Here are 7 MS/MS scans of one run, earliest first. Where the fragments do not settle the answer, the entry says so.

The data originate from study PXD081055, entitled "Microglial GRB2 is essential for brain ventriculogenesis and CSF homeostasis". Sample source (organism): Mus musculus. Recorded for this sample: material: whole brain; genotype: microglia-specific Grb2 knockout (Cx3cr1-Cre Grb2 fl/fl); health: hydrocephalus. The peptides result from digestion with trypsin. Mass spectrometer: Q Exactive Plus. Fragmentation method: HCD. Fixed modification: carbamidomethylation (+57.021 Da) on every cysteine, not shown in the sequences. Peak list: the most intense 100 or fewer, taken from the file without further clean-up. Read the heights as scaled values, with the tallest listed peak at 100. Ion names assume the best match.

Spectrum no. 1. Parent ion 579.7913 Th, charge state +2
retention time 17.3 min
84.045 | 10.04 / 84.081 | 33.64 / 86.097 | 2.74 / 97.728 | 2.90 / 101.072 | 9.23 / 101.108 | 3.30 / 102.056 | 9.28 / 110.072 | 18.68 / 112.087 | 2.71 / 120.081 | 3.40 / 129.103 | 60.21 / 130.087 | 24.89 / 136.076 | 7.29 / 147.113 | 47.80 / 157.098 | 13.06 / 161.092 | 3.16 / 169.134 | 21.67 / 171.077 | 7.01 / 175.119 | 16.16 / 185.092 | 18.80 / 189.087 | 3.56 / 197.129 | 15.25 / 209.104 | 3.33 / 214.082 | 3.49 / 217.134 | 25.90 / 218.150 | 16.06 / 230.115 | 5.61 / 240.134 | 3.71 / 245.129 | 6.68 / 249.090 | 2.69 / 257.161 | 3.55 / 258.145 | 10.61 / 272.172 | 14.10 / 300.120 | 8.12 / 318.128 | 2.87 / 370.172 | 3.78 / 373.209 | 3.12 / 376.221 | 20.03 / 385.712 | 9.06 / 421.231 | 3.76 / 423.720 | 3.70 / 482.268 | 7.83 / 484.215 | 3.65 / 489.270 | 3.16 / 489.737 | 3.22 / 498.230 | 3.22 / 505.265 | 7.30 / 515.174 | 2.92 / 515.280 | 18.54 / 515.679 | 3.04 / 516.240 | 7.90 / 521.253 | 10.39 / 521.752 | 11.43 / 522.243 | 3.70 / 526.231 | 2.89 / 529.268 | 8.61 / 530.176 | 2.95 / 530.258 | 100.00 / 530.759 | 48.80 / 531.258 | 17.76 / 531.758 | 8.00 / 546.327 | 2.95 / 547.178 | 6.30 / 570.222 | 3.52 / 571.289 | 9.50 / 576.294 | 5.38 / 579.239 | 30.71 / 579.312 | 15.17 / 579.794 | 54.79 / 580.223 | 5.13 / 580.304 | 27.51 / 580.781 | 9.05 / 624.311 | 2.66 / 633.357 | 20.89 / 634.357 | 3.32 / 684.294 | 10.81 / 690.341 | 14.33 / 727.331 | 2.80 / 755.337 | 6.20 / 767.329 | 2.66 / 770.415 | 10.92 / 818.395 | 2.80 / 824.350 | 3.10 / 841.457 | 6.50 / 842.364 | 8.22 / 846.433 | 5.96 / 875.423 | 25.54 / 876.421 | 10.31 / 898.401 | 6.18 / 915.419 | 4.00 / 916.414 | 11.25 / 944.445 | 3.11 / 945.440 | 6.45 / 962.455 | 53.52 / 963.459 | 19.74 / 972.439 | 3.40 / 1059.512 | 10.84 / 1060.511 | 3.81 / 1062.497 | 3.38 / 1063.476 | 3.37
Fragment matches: immonium E-H2O (84.045); immonium K-NH3 (84.081); immonium K (101.108); immonium E (102.056); immonium H (110.072); y1-H2O (129.103); y1-NH3 (130.087); y1 (147.113); a2 (161.092); b2-H2O (171.077); b2 (189.087); y2 (218.150); SAA internal (230.115); ASV-H2O internal (240.134); ASV internal (258.145); b3-H2O (300.120); b3 (318.128); y8++ (385.712); y9++ (421.231); a5 (498.230); b5 (526.231); y11++ (529.268); y6 (546.327); parent++ (579.794); y7 (633.357); y7 M+1 (634.357); b7 (684.294); b8 (755.337); y8 (770.415); b9-H2O (824.350); y9 (841.457); b9 (842.364)
Candidate: TSEAHSAASVAK
Reliability: high
Backbone bonds with an ion: 11 of 11 | Observed mass: 1157.568 Da | Residues the ladder does not order: none
Probably co-isolated: VPSGQNAETQK [z=2] - b2 (197.129); y3 (376.221); y4 (505.265); y6 (690.341); y7 (818.395); y8 (875.423); y9 (962.455); y10 (1059.512)

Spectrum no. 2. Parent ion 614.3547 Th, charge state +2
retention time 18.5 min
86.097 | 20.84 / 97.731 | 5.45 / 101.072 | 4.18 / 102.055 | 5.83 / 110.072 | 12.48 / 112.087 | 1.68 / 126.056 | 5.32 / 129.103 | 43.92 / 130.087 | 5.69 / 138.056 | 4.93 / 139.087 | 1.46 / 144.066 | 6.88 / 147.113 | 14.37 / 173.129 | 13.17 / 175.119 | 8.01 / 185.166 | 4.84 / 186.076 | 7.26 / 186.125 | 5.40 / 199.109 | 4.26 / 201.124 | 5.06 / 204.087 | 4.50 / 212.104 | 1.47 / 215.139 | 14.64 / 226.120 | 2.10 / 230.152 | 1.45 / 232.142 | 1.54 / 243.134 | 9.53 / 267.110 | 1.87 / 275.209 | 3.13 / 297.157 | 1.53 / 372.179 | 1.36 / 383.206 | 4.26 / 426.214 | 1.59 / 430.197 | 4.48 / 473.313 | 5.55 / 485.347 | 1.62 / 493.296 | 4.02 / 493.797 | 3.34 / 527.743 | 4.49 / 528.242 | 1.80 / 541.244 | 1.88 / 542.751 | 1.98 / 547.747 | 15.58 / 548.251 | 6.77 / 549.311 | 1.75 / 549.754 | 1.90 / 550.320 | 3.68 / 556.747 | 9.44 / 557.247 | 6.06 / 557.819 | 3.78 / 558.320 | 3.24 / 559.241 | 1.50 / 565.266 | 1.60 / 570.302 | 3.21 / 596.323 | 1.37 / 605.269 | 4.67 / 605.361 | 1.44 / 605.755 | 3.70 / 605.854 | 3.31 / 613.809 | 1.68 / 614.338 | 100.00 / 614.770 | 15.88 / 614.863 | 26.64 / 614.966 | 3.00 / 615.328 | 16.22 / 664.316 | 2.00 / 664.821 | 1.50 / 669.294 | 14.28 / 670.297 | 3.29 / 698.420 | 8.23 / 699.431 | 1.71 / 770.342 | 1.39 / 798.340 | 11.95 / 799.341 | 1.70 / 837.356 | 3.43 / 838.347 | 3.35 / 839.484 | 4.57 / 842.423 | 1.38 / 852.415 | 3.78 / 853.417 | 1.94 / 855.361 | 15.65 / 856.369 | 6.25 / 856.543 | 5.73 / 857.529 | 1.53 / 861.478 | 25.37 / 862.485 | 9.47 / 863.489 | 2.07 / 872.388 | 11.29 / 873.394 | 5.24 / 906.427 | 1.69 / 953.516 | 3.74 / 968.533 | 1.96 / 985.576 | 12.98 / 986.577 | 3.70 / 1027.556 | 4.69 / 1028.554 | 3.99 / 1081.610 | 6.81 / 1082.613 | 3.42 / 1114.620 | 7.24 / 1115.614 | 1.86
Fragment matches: immonium L/I (86.097); immonium E (102.055); immonium R-NH3 (112.087); y1-H2O (129.103); y1-NH3 (130.087); y1 (147.113); a2 (215.139); b2 (243.134); y2 (275.209); b3 (372.179); y4 (485.347); y8++ (493.296); y8++ M+1 (493.797); y9-NH3++ (549.311); y9++ (557.819); y9++ M+1 (558.320); parent-H2O++ (605.361); parent-NH3++ (605.854); y7 (856.543); b8 (953.516); y8 (985.576); y8 M+1 (986.577); b9 (1081.610); b9 M+1 (1082.613); y9 (1114.620); y9 M+1 (1115.614)
Candidate: IEETNRPLKK
Reliability: high
Backbone bonds with an ion: 6 of 9 | Observed mass: 1226.695 Da | Residues the ladder does not order: T4-R6, P7-L8

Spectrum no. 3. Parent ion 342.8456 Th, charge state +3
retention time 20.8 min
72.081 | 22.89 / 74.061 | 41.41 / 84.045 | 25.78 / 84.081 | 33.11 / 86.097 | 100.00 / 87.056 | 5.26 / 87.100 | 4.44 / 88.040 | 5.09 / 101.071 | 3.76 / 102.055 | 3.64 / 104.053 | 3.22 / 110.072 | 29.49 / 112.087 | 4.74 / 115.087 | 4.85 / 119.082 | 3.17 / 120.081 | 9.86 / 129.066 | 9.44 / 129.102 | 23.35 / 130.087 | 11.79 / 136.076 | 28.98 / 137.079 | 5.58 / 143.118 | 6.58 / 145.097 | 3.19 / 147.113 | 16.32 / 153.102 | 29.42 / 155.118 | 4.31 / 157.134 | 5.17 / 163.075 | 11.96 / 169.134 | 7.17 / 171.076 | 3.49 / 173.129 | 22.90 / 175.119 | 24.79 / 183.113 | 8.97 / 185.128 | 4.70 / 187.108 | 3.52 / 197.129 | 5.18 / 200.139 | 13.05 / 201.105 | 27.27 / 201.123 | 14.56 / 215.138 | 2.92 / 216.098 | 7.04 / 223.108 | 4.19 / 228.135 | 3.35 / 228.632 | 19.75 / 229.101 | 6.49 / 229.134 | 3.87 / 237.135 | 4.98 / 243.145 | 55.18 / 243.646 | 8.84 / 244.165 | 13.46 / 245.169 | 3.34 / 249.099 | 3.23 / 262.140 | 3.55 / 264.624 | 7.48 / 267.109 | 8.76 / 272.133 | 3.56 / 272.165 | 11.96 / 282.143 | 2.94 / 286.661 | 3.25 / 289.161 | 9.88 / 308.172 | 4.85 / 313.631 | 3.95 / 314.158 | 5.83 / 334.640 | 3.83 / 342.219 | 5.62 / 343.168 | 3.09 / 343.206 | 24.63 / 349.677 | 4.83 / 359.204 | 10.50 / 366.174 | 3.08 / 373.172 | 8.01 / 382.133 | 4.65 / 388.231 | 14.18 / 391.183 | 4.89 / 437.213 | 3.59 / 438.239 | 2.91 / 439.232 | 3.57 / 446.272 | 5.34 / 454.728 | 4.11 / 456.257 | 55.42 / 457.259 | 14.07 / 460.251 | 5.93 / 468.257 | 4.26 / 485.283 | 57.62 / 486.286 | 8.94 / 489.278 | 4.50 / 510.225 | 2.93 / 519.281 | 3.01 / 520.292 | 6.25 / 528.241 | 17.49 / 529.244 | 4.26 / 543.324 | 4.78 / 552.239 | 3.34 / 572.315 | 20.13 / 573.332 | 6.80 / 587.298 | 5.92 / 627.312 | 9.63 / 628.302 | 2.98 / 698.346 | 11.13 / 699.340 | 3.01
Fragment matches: immonium V (72.081); y1++ (74.061); immonium E-H2O (84.045); immonium K-NH3 (84.081); immonium L/I (86.097); immonium N (87.056); immonium L/I M+1 (87.100); immonium D (88.040); immonium E (102.055); immonium H (110.072); y1-H2O (129.102); y1-NH3 (130.087); y1 (147.113); b2 (216.098); y2 (262.140); y4++ (264.624); AVH internal (308.172); y5++ (314.158); y6++ (349.677); VHE internal (366.174); y3-H2O (373.172); HED internal (382.133); y3 (391.183); AVHE internal (437.213); y8-NH3++ (454.728); y4-H2O (510.225); y4 (528.241); y4 M+1 (529.244); y5 (627.312); y6 (698.346)
Candidate: TNLAVHEDK
Reliability: high
Backbone bonds with an ion: 7 of 8 | Observed mass: 1025.515 Da | Residues the ladder does not order: T1-N2

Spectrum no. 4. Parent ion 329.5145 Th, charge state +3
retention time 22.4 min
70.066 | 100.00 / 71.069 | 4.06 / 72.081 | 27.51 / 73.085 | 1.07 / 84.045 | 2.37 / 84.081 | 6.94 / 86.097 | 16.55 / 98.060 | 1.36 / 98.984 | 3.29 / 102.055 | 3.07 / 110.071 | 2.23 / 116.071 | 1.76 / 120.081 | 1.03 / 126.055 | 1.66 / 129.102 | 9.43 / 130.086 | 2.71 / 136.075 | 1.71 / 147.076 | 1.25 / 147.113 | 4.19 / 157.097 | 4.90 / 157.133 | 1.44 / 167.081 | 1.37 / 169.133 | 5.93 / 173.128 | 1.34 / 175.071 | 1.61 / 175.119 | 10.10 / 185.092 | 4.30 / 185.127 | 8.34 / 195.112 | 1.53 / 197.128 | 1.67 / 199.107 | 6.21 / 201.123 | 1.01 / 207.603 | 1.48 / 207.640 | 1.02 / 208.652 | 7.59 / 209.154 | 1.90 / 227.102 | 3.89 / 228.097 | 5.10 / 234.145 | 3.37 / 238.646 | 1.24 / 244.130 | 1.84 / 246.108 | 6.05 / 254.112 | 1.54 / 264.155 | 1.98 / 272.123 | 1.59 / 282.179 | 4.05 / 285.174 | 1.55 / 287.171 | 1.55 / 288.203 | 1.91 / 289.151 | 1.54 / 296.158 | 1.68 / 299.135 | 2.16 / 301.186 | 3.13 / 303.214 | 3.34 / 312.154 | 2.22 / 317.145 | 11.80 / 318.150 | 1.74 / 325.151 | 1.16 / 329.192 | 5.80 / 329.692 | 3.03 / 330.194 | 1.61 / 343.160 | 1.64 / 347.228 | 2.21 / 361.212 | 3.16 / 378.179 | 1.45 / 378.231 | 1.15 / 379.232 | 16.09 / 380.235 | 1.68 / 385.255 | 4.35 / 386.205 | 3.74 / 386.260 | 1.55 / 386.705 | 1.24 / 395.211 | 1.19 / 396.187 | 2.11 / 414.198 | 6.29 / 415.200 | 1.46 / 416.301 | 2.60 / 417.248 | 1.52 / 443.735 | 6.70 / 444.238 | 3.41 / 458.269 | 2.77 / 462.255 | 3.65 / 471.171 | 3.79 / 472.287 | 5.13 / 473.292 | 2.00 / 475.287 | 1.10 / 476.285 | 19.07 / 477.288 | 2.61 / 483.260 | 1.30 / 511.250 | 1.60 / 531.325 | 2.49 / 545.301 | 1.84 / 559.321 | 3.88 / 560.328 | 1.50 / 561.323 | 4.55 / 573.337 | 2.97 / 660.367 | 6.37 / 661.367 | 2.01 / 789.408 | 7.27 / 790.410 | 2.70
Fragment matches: immonium K-NH3 (84.081); immonium L/I (86.097); immonium F (120.081); y1-H2O (129.102); y1-NH3 (130.086); immonium Y (136.075); y1 (147.113); b2-NH3 (199.107); b4++ (238.646); y2-NH3 (244.130); y6++ (386.205); y6++ M+1 (386.705); b4 (476.285); b4 M+1 (477.288); y4 (511.250)
Candidate: KSFLSYNK
Reliability: low
Could also be: VPEEDLKR at M+1 (very low)
The evidence is split between these peptides.
Observed mass: 985.522 Da

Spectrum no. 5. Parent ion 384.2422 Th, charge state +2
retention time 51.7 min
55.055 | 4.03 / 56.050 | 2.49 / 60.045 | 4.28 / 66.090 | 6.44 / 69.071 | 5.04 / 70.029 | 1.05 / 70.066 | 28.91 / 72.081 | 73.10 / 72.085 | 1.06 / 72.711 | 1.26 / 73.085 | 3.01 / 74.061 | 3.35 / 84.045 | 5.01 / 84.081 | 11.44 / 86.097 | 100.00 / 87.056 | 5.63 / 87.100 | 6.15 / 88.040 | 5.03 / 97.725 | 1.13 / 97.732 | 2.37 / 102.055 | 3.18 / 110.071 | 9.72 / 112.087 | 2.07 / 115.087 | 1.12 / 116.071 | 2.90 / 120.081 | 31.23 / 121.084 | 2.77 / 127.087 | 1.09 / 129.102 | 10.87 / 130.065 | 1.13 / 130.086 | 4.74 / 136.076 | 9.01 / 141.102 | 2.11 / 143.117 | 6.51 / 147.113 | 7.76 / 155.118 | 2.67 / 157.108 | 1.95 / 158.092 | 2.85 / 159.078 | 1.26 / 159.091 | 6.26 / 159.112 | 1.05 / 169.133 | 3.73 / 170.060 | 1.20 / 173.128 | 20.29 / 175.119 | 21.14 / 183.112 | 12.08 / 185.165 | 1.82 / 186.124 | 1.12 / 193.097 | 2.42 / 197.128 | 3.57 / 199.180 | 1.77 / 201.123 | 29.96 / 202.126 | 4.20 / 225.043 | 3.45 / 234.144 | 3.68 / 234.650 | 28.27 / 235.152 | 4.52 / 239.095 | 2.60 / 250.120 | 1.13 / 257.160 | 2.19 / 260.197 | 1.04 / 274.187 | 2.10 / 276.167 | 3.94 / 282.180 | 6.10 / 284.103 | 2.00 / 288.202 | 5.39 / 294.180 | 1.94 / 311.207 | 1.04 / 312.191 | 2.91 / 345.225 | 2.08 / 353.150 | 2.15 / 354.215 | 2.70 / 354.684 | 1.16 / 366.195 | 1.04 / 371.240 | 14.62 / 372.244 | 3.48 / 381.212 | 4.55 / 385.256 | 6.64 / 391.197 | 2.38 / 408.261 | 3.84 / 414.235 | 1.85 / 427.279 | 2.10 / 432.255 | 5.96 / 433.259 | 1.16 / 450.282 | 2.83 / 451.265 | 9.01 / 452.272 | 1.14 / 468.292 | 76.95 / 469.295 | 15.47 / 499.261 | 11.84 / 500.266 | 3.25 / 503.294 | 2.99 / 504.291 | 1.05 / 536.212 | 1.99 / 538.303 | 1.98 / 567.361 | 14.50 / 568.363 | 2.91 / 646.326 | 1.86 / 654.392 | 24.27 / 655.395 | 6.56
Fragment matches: immonium S (60.045); immonium P (70.066); immonium V (72.081); immonium V M+1 (73.085); immonium L/I (86.097); immonium L/I M+1 (87.100); immonium R-NH3 (112.087); y1-H2O (157.108); y1-NH3 (158.092); VP-CO internal (169.133); a2 (173.128); y1 (175.119); b2-H2O (183.112); VP internal (197.128); b2 (201.123); b2 M+1 (202.126); y4++ (234.650); y4++ M+1 (235.152); y2-NH3 (257.160); y2 (274.187); b3-H2O (282.180); VPP internal (294.180); y3-NH3 (354.215); y3 (371.240); y3 M+1 (372.244); SVPP internal (381.212); y4-H2O (450.282); y4-NH3 (451.265); y4-NH3 M+1 (452.272); y4 (468.292); y4 M+1 (469.295); y5 (567.361); y5 M+1 (568.363); y6 (654.392); y6 M+1 (655.395)
Candidate: ISVPPVR
Reliability: high
Backbone bonds with an ion: 6 of 6 | Observed mass: 766.470 Da | Residues the ladder does not order: none

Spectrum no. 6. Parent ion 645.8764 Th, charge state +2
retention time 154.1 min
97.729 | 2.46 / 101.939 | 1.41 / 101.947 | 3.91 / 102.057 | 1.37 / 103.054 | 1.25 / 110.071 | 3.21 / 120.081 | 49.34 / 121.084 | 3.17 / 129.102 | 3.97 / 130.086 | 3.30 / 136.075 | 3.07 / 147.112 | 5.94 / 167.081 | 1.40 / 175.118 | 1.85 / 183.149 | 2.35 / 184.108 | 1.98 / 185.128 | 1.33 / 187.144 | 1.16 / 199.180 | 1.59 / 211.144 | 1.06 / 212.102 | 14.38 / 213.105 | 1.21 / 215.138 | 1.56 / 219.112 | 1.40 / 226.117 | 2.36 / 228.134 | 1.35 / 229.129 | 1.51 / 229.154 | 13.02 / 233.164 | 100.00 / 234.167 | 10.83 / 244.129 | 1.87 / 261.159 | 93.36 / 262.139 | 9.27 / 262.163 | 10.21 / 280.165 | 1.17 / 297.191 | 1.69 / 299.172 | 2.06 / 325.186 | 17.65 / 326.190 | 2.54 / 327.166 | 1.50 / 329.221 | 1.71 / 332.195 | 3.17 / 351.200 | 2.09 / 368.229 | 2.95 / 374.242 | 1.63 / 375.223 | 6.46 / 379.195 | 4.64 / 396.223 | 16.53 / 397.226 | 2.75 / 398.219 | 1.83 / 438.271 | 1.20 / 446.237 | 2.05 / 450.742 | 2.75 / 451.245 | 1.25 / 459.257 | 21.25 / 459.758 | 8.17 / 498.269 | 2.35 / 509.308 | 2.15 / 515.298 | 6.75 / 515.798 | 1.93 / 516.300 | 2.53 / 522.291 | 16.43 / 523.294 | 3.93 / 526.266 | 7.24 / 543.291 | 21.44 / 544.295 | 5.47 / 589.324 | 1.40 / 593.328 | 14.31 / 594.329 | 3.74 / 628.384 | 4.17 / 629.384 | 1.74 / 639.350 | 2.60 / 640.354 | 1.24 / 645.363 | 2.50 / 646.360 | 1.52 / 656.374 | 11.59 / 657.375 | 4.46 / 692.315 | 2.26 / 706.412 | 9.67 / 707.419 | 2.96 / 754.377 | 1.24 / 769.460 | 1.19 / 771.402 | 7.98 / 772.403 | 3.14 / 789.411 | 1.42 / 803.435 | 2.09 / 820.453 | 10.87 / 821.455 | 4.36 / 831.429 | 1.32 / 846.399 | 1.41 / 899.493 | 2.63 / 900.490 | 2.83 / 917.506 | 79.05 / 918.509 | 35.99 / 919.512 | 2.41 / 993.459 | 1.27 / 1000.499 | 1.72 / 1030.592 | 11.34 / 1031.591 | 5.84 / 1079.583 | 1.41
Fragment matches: immonium F (120.081); immonium F M+1 (121.084); y1-H2O (129.102); y1-NH3 (130.086); y1 (147.112); IP-CO internal (183.149); PN-CO internal (184.108); LA internal (185.128); IP internal (211.144); PN internal (212.102); PN internal M+1 (213.105); AF internal (219.112); NL internal (228.134); a2 (233.164); a2 M+1 (234.167); y2-H2O (244.129); b2 (261.159); y2 (262.139); b2 M+1 (262.163); NLA internal (299.172); IPN internal (325.186); IPN internal M+1 (326.190); LAF internal (332.195); b3 (374.242); y3 (375.223); PNLA internal (396.223); PNLA internal M+1 (397.226); LIPN internal (438.271); NLAF internal (446.237); y8-NH3++ (450.742); y8-NH3++ M+1 (451.245); y8++ (459.257); y8++ M+1 (459.758); y4 (522.291); y4 M+1 (523.294); PNLAF internal (543.291); PNLAF internal M+1 (544.295); y5 (593.328); y5 M+1 (594.329); PNLAFI internal (656.374); PNLAFI internal M+1 (657.375); y6 (706.412); y6 M+1 (707.419); b7 (769.460); y7-NH3 (803.435); y7 (820.453); y7 M+1 (821.455); b8-NH3 (899.493); b8-NH3 M+1 (900.490); y8 (917.506); y8 M+1 (918.509); y8 M+2 (919.512); y9 (1030.592); y9 M+1 (1031.591)
Candidate: FLIPNLAFIDK
Reliability: high
Backbone bonds with an ion: 9 of 10 | Observed mass: 1289.738 Da | Residues the ladder does not order: F1-L2

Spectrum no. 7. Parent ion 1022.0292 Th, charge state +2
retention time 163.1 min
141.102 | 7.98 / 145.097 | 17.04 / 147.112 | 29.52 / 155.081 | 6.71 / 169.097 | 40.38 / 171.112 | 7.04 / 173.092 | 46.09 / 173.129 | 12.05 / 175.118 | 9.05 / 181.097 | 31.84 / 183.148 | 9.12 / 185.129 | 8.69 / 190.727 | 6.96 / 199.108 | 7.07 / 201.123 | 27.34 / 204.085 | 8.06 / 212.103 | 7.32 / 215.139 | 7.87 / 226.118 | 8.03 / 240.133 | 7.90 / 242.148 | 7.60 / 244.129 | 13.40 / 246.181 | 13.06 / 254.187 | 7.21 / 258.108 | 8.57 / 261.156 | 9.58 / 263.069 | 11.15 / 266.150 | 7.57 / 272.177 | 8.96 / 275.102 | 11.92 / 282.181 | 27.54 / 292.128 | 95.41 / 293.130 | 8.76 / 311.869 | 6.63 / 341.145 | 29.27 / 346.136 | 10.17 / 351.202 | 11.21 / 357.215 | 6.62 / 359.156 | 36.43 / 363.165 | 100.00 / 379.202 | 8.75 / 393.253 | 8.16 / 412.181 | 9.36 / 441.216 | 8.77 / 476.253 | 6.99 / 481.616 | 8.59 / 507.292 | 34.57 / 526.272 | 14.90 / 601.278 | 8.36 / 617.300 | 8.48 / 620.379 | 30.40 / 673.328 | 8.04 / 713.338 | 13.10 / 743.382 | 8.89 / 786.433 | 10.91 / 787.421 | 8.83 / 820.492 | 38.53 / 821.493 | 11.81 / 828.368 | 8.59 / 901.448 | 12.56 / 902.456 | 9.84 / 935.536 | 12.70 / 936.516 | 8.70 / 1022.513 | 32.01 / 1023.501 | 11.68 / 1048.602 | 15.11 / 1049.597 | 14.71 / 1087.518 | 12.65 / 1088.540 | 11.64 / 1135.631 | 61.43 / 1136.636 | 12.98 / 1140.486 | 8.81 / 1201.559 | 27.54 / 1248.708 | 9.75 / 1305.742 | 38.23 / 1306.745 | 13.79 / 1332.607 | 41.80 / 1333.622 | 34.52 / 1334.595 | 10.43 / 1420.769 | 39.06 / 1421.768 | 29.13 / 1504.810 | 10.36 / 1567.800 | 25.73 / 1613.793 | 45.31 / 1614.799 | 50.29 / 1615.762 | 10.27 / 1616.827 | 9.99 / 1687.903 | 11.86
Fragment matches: y1 (147.112); GL internal (171.112); LS-CO internal (173.129); AL internal (185.129); LS internal (201.123); y2 (246.181); M(+15.99)D internal (263.069); b2-NH3 (275.102); b2 (292.128); b2 M+1 (293.130); b3-NH3 (346.136); b3 (363.165); y3 (393.253); b4 (476.253); y4 (507.292); y5 (620.379); y7 (820.492); y7 M+1 (821.493); y9 (1048.602); y9 M+1 (1049.597); y10 (1135.631); y10 M+1 (1136.636); y11 (1248.708); y12 (1305.742); y12 M+1 (1306.745); y13 (1420.769); y13 M+1 (1421.768); y14 (1567.800)
Candidate: YQALM(+15.99)DGLSLDSLLNFVK
Reliability: high
Backbone bonds with an ion: 14 of 17 | Observed mass: 2042.044 Da | Residues the ladder does not order: Y1-Q2, L10-D11, S12-L13